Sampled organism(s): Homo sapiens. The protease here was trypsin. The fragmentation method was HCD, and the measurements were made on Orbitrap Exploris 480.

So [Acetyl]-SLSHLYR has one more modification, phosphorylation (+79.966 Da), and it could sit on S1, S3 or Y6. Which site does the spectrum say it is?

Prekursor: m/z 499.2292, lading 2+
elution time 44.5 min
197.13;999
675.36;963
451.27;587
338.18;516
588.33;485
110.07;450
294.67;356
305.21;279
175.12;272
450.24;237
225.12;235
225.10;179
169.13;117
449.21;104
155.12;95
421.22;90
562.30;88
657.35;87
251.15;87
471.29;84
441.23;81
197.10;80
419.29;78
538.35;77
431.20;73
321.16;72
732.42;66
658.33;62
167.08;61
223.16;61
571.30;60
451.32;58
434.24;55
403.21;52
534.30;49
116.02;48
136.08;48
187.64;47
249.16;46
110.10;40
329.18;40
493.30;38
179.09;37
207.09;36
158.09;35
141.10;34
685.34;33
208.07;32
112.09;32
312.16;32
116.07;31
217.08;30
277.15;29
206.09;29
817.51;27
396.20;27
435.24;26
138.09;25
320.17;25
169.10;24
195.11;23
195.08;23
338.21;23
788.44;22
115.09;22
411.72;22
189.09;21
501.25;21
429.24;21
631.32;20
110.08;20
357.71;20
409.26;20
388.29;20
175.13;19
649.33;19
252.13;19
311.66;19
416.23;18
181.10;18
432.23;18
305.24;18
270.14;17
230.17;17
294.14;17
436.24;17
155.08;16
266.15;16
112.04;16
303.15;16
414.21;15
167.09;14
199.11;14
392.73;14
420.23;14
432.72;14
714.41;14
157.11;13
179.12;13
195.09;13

The site of modification is S1; the peptide is [Acetyl]-S[Phospho]LSHLYR. With the modification on S1 there is a fit to y5 at 675.36 and y6 at 788.44; with it on S3 there is not. y2 at 338.18, y3 at 451.27 and y5 at 675.36: consistent with S1, not with Y6.

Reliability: 99%
Labelled peaks: 110.07 is imm H; 112.09 is imm R-NH3; 136.08 is imm Y; 157.11 is y1-H2O; 158.09 is y1-NH3; 175.12 is y1; 197.10 is int(SH-CO); 207.09 is int(SH-H2O); 223.16 is int(HL-CO); 225.10 is int(SH); 225.12 is b2-H3PO4; 249.16 is int(LY-CO); 251.15 is int(HL); 277.15 is int(LY); 294.67 is y4++; 312.16 is b3-H3PO4; 320.17 is y2-H2O; 321.16 is y2-NH3; 329.18 is y5-H2O++; 338.18 is y2; 414.21 is int(HLY); 434.24 is y3-NH3; 449.21 is b4-H3PO4; 450.24 is precursor-H3PO4++; 451.27 is y3; 501.25 is int(SHLY); 562.30 is b5-H3PO4; 571.30 is y4-NH3; 588.33 is y4; 657.35 is y5-H2O; 658.33 is y5-NH3; 675.36 is y5; 788.44 is y6